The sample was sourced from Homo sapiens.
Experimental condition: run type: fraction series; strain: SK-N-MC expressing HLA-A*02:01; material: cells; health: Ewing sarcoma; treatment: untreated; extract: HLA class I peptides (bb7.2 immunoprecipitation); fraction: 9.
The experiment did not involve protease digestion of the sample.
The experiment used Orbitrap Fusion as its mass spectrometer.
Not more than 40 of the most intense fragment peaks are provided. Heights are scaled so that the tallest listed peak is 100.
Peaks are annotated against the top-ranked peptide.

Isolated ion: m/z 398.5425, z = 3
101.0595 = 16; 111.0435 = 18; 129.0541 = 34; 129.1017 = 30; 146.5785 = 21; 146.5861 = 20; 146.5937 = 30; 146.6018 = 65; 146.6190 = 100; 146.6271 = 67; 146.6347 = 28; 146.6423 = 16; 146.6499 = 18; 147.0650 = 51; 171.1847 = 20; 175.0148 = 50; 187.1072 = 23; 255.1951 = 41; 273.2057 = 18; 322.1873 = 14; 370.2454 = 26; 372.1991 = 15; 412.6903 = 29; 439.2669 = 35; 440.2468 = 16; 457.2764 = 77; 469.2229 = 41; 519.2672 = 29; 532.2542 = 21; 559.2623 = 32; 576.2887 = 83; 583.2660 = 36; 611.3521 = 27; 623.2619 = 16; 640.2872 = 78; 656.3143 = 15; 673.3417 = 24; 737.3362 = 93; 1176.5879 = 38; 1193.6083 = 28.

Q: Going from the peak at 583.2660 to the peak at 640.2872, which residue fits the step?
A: They sit 57.0212 apart, and that matches glycine (G) (residue mass 57.0215).

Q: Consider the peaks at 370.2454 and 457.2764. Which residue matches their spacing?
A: gap=87.0310; residue=serine (S); residue mass=87.0320

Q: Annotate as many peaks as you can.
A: y6 737.34, y5-CH4SO 576.29, y5 640.29, b4 457.28, y3 469.22, y4 583.27, b4-H2O 439.27, y7^2+ 412.69, y4-CH4SO 519.27, p 1193.61, b6 611.35, b3 370.25, y6-CH4SO 673.34, b4-NH3 440.25, y5-NH3 623.26, y2 322.19

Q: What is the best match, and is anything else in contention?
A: KLQSPGNM(ox)RF (confidence 99%)

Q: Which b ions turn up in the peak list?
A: b3, b4 and b6.

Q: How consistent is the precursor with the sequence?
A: Error +2.8 ppm vs. calculated m/z 398.5414.